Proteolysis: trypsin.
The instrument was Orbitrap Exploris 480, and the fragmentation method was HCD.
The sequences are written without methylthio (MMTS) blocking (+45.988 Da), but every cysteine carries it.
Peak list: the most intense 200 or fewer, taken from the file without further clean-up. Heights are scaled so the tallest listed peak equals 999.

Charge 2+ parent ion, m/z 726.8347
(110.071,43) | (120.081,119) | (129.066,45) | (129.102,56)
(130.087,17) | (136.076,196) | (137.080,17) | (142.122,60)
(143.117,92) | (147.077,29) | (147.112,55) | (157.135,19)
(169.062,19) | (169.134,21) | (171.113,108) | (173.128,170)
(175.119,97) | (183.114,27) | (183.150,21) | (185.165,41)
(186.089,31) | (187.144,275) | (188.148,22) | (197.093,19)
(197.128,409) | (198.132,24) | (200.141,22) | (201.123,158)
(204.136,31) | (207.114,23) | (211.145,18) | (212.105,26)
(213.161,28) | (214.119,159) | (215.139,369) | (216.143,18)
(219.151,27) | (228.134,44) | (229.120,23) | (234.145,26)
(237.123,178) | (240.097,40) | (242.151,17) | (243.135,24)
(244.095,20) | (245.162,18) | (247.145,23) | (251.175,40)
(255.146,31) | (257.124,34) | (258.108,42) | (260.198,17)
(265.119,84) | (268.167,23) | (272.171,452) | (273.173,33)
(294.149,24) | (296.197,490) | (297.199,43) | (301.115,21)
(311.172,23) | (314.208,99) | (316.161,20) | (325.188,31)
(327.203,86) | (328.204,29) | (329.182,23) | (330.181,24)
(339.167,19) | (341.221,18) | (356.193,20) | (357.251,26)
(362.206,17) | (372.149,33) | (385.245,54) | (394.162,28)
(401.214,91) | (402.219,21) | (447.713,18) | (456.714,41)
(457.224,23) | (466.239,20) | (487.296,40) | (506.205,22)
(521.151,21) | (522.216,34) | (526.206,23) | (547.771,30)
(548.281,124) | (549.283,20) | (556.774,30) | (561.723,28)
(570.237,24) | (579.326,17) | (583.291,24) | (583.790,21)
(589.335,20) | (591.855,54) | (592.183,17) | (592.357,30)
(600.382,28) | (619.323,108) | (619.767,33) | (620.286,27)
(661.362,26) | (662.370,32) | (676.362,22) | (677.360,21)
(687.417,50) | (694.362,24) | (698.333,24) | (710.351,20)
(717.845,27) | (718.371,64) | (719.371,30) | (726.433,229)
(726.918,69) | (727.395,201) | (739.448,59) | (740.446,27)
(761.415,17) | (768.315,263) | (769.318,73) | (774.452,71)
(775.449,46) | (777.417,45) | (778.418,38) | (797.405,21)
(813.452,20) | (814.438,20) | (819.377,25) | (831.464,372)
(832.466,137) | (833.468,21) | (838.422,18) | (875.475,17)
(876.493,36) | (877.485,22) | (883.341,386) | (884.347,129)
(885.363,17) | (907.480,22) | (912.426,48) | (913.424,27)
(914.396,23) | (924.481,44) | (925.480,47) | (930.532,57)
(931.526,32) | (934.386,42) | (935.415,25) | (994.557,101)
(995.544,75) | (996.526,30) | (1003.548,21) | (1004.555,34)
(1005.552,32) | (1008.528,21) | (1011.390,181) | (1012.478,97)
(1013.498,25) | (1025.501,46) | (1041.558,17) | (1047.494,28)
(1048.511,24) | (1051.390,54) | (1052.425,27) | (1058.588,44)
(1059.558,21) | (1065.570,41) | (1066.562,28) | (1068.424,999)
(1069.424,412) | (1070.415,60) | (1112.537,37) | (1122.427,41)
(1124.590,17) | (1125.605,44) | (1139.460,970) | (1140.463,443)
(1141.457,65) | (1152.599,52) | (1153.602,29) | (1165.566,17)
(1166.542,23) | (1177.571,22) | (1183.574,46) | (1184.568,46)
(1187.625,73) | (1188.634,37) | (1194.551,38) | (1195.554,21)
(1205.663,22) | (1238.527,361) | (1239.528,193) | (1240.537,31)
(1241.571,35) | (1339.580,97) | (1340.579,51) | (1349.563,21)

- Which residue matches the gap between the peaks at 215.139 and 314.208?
  That is a gap of 99.069, so it matches valine (V) (residue mass 99.068).

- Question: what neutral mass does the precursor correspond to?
  1451.655 Da, calculated as (m/z − 1.00728) × 2.

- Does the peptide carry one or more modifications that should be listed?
  None.

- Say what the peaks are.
  immonium F 120.081
internal AG 129.066
internal VA-CO 143.117
internal VA 171.113
internal TV-CO 173.128
y1+ 175.119
internal TV-H2O 183.114
internal GQ 186.089
a2+ 187.144
a2+ isotope 188.148
b2-H2O+ 197.128
b2-H2O+ isotope 198.132
internal TV 201.123
b2+ 215.139
b2+ isotope 216.143
internal VAG 228.134
internal QD 244.095
y2-NH3+ 255.146
internal AGQ 257.124
y2+ 272.171
y2+ isotope 273.173
b3-H2O+ 296.197
b3-H2O+ isotope 297.199
internal GQD 301.115
b3+ 314.208
internal TVAG 329.182
internal VAGQ 356.193
a4+ 357.251
internal AGQD 372.149
b4+ 385.245
y3+ 401.214
y3+ isotope 402.219
y8++ 506.205
y9-NH3++ 526.206
y4+ 548.281
y4+ isotope 549.283
y10-NH3++ 561.723
y10++ 570.237
y5+ 619.323
y11++ 619.767
y6+ 768.315
y6+ isotope 769.318
y7+ 883.341
y7+ isotope 884.347
y9-NH3+ 1051.390
y9+ 1068.424
y9+ isotope 1069.424
y10-NH3+ 1122.427
y10+ 1139.460
y10+ isotope 1140.463
y10+ 2nd isotope 1141.457
y11+ 1238.527
y11+ isotope 1239.528
y11+ 2nd isotope 1240.537
y12+ 1339.580
y12+ isotope 1340.579

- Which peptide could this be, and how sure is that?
  ITVAGQDCAFEPR - secure, 99%

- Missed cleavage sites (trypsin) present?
  Count: 0.

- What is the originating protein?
  Plexin-B2 (Plxnb2, A6K7K6), residues 841 to 853.

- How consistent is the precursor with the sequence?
  Calculation gives m/z 726.8341, hence an error of +0.8 ppm.